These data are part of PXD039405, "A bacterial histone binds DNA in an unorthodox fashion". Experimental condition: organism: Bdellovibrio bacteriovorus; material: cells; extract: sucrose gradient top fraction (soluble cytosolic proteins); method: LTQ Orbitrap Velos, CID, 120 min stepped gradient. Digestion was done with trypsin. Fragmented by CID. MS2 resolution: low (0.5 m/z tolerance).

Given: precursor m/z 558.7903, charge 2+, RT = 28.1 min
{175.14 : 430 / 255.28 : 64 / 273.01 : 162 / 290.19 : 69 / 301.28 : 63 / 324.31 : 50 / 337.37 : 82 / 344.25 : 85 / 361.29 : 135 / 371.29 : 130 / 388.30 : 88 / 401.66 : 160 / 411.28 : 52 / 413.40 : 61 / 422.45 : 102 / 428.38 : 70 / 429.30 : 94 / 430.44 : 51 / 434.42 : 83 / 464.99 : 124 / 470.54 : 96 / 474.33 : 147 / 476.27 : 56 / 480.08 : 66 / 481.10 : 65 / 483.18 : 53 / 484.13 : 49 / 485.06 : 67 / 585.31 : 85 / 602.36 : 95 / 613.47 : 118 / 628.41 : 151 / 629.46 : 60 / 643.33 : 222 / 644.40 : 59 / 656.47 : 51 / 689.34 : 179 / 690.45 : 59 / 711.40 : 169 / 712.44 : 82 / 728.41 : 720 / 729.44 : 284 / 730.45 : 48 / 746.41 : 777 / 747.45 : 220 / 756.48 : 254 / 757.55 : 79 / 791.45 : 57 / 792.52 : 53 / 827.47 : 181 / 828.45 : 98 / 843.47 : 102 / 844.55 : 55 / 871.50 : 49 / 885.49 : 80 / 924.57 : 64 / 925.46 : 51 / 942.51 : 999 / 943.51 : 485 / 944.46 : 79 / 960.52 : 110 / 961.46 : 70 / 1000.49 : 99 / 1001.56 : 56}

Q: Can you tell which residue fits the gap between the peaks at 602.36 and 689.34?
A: The step is 86.98; serine (S) has residue mass 87.03 and matches it.

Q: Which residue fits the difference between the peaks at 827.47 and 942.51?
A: Taking the difference yields 115.04, in agreement with aspartate (D), residue mass 115.03.

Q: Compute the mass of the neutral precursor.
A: 1115.566 Da = 2 × (m/z − 1.00728).

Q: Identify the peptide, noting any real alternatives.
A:
1. VDRGSQIADR (secure)

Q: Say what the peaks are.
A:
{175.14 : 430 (y1) / 255.28 : 64 (?) / 273.01 : 162 (?) / 290.19 : 69 (y2) / 301.28 : 63 (?) / 324.31 : 50 (?) / 337.37 : 82 (?) / 344.25 : 85 (y3-17) / 361.29 : 135 (y3) / 371.29 : 130 (b3) / 388.30 : 88 (?) / 401.66 : 160 (?) / 411.28 : 52 (b4-17) / 413.40 : 61 (?) / 422.45 : 102 (?) / 428.38 : 70 (b4) / 429.30 : 94 (?) / 430.44 : 51 (?) / 434.42 : 83 (?) / 464.99 : 124 (?) / 470.54 : 96 (?) / 474.33 : 147 (y4) / 476.27 : 56 (?) / 480.08 : 66 (?) / 481.10 : 65 (?) / 483.18 : 53 (?) / 484.13 : 49 (?) / 485.06 : 67 (?) / 585.31 : 85 (y5-17) / 602.36 : 95 (y5) / 613.47 : 118 (?) / 628.41 : 151 (?) / 629.46 : 60 (?) / 643.33 : 222 (b6) / 644.40 : 59 (b6 13C) / 656.47 : 51 (?) / 689.34 : 179 (y6) / 690.45 : 59 (y6 13C) / 711.40 : 169 (?) / 712.44 : 82 (?) / 728.41 : 720 (a7 or y7-18) / 729.44 : 284 (?) / 730.45 : 48 (?) / 746.41 : 777 (y7) / 747.45 : 220 (y7 13C) / 756.48 : 254 (b7) / 757.55 : 79 (b7 13C) / 791.45 : 57 (?) / 792.52 : 53 (?) / 827.47 : 181 (b8) / 828.45 : 98 (b8 13C) / 843.47 : 102 (?) / 844.55 : 55 (?) / 871.50 : 49 (?) / 885.49 : 80 (y8-17) / 924.57 : 64 (b9-18) / 925.46 : 51 (?) / 942.51 : 999 (b9) / 943.51 : 485 (b9 13C) / 944.46 : 79 (?) / 960.52 : 110 (?) / 961.46 : 70 (?) / 1000.49 : 99 (y9-17) / 1001.56 : 56 (y9-17 13C)}